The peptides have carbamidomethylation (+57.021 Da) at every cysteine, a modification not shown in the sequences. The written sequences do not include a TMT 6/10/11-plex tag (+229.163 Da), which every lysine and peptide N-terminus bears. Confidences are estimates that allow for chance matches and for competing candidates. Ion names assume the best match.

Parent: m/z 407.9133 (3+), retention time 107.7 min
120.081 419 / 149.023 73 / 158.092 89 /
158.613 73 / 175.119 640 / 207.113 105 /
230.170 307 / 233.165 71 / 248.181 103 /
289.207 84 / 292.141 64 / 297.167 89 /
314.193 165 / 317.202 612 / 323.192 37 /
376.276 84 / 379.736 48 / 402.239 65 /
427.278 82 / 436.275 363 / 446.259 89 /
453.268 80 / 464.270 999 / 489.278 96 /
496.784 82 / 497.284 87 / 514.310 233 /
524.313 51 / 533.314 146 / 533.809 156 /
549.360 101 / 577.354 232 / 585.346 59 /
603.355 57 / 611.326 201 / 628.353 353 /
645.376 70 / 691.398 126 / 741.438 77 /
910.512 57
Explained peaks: 464.27 (b2) | 175.12 (y1) | 317.20 (b1) | 120.08 (imm F) | 436.28 (a2) | 628.35 (y5-NH3) | 230.17 (tag ion) | 514.31 (y4-NH3) | 577.35 (b3) | 314.19 (y2-NH3) | 691.40 (b4) | 549.36 (a3) | 158.09 (y1-NH3) | 446.26 (b2-H2O) | 289.21 (a1) | 427.28 (y3-NH3) | 453.27 (y7++) | 741.44 (y6-NH3) | 645.38 (y5) | 402.24 (p-NH3+++) | 524.31 (b7++) | 379.74 (y6++) | 323.19 (y5++)
Shortlist:
1. SFINSIRR, probability 0.99
Modified residues: only the fixed ones | Precursor mass error: -1.0 ppm | Matched intensity: 77% | Bonds covered: 5 of 7 | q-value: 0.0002 | Protein: Collagen alpha-6(VI) chain (COL6A6, A6NMZ7) | Precursor neutral mass: 1220.718 Da | Order not fixed by the main ion series: S5-R7

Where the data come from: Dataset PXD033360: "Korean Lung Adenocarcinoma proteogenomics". The origin of the sample is Homo sapiens. Recorded for this sample: material: lung tissue; clinical group: never-smoker lung adenocarcinoma without EGFR or ALK alteration; extract: tryptic peptides, high-pH reversed-phase fraction, global proteome; fraction: 19. The enzyme used for digestion was trypsin. Instrument used: Q Exactive. Fragmentation used: HCD.